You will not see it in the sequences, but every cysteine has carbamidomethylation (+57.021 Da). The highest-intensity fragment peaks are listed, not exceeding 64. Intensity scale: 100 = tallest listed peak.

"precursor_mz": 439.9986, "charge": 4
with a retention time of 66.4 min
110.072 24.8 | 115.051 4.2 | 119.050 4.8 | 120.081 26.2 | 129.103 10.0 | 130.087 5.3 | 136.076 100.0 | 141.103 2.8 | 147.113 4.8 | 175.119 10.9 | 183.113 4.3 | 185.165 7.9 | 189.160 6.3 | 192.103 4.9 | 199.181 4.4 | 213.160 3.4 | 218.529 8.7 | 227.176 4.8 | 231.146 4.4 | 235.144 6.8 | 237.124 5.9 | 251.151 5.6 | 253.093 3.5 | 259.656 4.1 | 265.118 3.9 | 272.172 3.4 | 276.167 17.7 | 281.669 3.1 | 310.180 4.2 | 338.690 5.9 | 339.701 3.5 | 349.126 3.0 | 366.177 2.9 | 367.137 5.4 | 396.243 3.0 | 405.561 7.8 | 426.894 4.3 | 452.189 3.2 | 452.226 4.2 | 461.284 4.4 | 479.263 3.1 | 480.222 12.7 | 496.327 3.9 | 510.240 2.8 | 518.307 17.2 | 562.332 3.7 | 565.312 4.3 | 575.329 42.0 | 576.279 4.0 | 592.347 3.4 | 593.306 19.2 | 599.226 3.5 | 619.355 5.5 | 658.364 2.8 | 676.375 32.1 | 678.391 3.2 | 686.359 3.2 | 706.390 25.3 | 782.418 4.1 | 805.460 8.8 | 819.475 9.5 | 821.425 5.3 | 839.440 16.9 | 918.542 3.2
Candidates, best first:
1. LNDHLLLVYTGK(+114.04)TR | 0.99
Molecular formula: C78H129N23O23
Mass error: +1.2 ppm
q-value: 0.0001
Source protein: L-fucose kinase (FCSK, Q8N0W3)
Taxon: Homo sapiens
Observed mass: 1755.965 Da
Order not shown by the fragments: L1-H4
Interpreted peaks:
mz,ion
110.072,immonium H
136.076,immonium Y
175.119,y(1)
185.165,int(LV-CO)
199.181,int(LL-CO)
213.160,int(LV)
227.176,int(LL)
237.124,int(YT-CO)
251.151,int(HL)
253.093,int(DH)
259.656,y(3) 2+
265.118,int(YT)
276.167,y(2)
338.690,y(5) 2+
366.177,int(DHL)
367.137,int(NDH)
452.226,a(4)
479.263,int(DHLL)
480.222,b(4)
518.307,y(3)
565.312,a(5)
575.329,y(4)
576.279,b(5)-NH3
593.306,b(5)
658.364,y(5)-H2O
676.375,y(5)
678.391,a(6)
706.390,b(6)
819.475,b(7)
821.425,y(6)-H2O
839.440,y(6)
918.542,b(8)

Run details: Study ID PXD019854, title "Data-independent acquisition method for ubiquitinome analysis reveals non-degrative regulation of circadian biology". The biological source of the sample is Homo sapiens. Sample conditions: strain: U2OS; material: cells; treatment: MG132 (proteasome inhibitor); dose: 10 µM; time: 4 h; medium: DMEM with 10% fetal bovine serum; extract: diGly (K-ε-GG) antibody enrichment; fraction: pool P1. Digestion was done with trypsin. Mass spectrometer Q Exactive, fragmentation HCD.